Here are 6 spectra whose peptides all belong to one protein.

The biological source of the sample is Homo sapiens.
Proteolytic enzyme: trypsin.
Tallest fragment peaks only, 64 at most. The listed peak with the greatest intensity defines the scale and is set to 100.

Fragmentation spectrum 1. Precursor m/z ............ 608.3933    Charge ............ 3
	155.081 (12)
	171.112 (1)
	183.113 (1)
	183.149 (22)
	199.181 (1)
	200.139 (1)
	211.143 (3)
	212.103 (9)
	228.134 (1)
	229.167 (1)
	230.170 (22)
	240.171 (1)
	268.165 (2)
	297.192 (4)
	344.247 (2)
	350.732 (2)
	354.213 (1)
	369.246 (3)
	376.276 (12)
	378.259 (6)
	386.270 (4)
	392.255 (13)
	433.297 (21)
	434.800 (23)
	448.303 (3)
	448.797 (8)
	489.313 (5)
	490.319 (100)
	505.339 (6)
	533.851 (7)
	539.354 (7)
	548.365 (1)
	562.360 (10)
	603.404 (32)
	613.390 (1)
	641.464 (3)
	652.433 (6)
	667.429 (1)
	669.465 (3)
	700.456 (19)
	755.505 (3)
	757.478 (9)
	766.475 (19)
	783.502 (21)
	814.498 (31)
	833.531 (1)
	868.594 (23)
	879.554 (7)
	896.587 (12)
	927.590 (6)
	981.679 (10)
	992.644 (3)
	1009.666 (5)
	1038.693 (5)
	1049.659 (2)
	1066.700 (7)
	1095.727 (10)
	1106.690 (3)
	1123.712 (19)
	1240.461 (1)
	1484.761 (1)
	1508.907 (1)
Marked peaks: 155.081 = GP internal, 171.112 = LG internal, 183.149 = PL-CO internal, 200.139 = IN-CO internal, 211.143 = PL internal, 212.103 = GGP internal, 228.134 = IN internal, 230.170 = whole tag, 268.165 = GPL internal, 350.732 = y5²⁺, 376.276 = y1, 386.270 = b1, 392.255 = b5²⁺, 433.297 = y2, 448.797 = b6²⁺, 490.319 = y3, 505.339 = b7²⁺, 533.851 = b8²⁺, 539.354 = b3-NH3, 562.360 = b9²⁺, 603.404 = y4, 641.464 = a4, 652.433 = b4-NH3, 667.429 = b11²⁺, 669.465 = b4, 700.456 = y5, 755.505 = a5, 757.478 = y6, 766.475 = b5-NH3, 783.502 = b5, 814.498 = y7, 868.594 = a6, 879.554 = b6-NH3, 896.587 = b6, 927.590 = y8, 981.679 = a7, 992.644 = b7-NH3, 1009.666 = b7, 1038.693 = a8, 1049.659 = b8-NH3, 1066.700 = b8, 1095.727 = a9, 1106.690 = b9-NH3, 1123.712 = b9
Sequence: (+229.16)-RLGINLLGGPLGGK(+229.16) - secure, 99%

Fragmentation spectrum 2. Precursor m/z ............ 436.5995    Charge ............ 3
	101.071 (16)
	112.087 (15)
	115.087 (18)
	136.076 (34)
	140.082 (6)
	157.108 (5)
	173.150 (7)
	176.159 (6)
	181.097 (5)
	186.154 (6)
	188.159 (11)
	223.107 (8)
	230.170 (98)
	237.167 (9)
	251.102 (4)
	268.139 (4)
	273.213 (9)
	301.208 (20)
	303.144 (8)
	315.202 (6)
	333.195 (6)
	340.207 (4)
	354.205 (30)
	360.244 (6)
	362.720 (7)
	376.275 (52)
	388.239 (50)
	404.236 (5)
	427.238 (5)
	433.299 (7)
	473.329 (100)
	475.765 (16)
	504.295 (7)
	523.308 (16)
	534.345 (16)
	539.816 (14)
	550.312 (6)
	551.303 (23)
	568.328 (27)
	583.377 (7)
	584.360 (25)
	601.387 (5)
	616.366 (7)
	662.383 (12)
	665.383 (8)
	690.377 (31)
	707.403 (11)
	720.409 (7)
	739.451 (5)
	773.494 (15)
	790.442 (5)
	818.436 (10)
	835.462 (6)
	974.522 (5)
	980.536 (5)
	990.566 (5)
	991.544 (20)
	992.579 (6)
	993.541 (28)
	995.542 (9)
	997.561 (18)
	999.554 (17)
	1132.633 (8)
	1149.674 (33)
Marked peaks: 101.071 = imm Q, 112.087 = imm R-NH3, 136.076 = imm Y, 223.107 = SY-CO internal, 230.170 = whole tag, 237.167 = y2²⁺, 251.102 = SY internal, 273.213 = a1, 301.208 = b1, 354.205 = b4²⁺, 360.244 = a2, 376.275 = y1, 388.239 = b2, 473.329 = y2, 504.295 = y6²⁺, 523.308 = a3, 551.303 = b3, 583.377 = y3-H2O, 584.360 = y3-NH3, 601.387 = y3, 690.377 = b4-NH3, 707.403 = b4, 818.436 = b5-NH3, 835.462 = b5, 990.566 = y6-NH3
Sequence: (+229.16)-ASYRQPK(+229.16) - secure, 98%

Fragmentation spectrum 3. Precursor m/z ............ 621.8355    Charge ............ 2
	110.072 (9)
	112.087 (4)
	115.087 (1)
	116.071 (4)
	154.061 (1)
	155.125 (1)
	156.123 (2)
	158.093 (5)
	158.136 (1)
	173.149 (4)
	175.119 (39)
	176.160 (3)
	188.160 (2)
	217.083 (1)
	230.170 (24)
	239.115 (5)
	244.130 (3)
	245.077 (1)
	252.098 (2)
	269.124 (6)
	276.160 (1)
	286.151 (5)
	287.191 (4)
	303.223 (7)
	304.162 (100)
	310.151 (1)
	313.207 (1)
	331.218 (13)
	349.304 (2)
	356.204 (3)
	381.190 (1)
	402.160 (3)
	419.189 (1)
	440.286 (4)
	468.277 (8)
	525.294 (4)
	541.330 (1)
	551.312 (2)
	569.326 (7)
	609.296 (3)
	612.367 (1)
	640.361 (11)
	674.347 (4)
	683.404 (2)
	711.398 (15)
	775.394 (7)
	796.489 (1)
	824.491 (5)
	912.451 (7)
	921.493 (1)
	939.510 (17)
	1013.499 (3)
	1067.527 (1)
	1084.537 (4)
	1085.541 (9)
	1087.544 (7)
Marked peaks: 110.072 = imm H, 112.087 = imm R-NH3, 158.093 = y1-NH3, 175.119 = y1, 217.083 = DE-CO internal, 230.170 = whole tag, 239.115 = HT internal, 244.130 = TAA internal, 245.077 = DE internal, 286.151 = y2-H2O, 303.223 = a1, 304.162 = y2, 310.151 = HTA internal, 331.218 = b1, 356.204 = b5²⁺, 381.190 = HTAA internal, 402.160 = y3-NH3, 419.189 = y3, 440.286 = a2, 468.277 = b2, 541.330 = a3, 551.312 = b3-H2O, 569.326 = b3, 612.367 = a4, 640.361 = b4, 674.347 = y6, 683.404 = a5, 711.398 = b5, 775.394 = y7, 796.489 = a6, 824.491 = b6, 912.451 = y8, 921.493 = b7-H2O, 939.510 = b7
Sequence: (+229.16)-THTAAIDER - secure, 99%

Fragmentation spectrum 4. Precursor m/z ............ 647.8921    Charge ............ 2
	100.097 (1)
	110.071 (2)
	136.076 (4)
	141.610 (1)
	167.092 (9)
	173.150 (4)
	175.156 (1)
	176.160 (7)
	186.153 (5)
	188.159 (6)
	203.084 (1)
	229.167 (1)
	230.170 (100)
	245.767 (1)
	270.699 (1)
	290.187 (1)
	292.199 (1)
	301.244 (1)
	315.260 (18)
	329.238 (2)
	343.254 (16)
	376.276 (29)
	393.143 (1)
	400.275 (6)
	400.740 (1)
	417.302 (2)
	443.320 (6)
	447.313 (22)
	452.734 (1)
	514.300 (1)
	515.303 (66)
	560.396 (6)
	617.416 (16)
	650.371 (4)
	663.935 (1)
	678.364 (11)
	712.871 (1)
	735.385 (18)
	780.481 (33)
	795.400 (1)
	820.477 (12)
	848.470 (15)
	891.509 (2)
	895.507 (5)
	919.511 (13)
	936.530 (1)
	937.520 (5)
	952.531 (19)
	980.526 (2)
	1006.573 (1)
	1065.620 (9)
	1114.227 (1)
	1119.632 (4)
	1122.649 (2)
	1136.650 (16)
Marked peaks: 136.076 = imm Y, 230.170 = whole tag, 315.260 = a1, 343.254 = b1, 376.276 = y1, 393.143 = GDYG internal, 400.275 = b2, 447.313 = y2, 515.303 = b3, 560.396 = y3, 617.416 = y4, 650.371 = a4, 678.364 = b4, 735.385 = b5, 780.481 = y5, 820.477 = a6, 848.470 = b6, 891.509 = a7, 895.507 = y6, 919.511 = b7, 952.531 = y7
Sequence: (+229.16)-LGDYGLAK(+229.16) - secure, 99%

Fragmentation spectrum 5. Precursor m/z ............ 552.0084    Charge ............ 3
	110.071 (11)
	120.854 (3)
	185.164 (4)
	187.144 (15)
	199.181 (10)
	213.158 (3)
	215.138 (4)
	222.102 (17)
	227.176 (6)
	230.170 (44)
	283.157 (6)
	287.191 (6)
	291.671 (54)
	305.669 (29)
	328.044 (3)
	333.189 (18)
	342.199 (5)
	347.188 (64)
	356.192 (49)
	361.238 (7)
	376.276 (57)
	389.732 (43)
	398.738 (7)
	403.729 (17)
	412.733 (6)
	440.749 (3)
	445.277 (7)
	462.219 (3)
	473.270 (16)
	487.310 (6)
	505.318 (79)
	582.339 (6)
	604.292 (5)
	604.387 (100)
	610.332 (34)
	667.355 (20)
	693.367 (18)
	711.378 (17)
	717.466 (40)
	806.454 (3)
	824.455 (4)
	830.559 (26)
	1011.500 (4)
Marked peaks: 110.071 = imm H, 185.164 = IV-CO internal, 187.144 = TI-CO internal, 199.181 = IL-CO internal, 213.158 = IV internal, 215.138 = TI internal, 227.176 = IL internal, 230.170 = whole tag, 287.191 = b1, 305.669 = b3²⁺, 347.188 = b4-H2O²⁺, 356.192 = b4²⁺, 376.276 = y1, 403.729 = b5-H2O²⁺, 412.733 = b5²⁺, 445.277 = a2, 473.270 = b2, 487.310 = y2-H2O, 505.318 = y2, 582.339 = a3, 604.387 = y3, 610.332 = b3, 693.367 = b4-H2O, 711.378 = b4, 717.466 = y4, 806.454 = b5-H2O, 824.455 = b5, 830.559 = y5
Sequence: (+229.16)-GWHTILIVEK(+229.16) - secure, 99%

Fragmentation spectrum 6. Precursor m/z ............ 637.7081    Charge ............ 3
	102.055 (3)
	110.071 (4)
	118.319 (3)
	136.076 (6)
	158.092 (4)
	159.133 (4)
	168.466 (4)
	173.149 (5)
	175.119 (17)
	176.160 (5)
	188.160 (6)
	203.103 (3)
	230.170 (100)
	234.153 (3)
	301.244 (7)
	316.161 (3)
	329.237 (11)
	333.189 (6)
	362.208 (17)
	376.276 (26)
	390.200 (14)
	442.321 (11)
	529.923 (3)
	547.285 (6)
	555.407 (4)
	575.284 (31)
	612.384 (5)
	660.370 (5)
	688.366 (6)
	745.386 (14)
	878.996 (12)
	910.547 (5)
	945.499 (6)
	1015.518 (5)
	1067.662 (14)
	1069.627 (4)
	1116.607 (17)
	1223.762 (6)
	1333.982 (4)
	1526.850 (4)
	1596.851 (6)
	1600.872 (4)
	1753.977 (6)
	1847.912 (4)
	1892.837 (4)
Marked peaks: 136.076 = imm Y, 230.170 = whole tag, 362.208 = a1, 376.276 = y1, 390.200 = b1, 547.285 = a3, 575.284 = b3, 612.384 = y7²⁺, 660.370 = a4, 688.366 = b4, 745.386 = b5, 1015.518 = b8, 1067.662 = y5, 1223.762 = y7
Sequence: (+229.16)-C(+57.02)GQLGVGNYK(+229.16)K(+229.16) - secure, 99%

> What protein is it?
Serine/threonine-protein kinase Nek9 (NEK9, Q8TD19).

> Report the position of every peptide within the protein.
LGDYGLAK (192-199), ASYRQPK (412-418), THTAAIDER (607-615), CGQLGVGNYKK (626-636), RLGINLLGGPLGGK (637-650), GWHTILIVEK (717-726).

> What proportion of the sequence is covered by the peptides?
Covered residues: 59/979 (6%).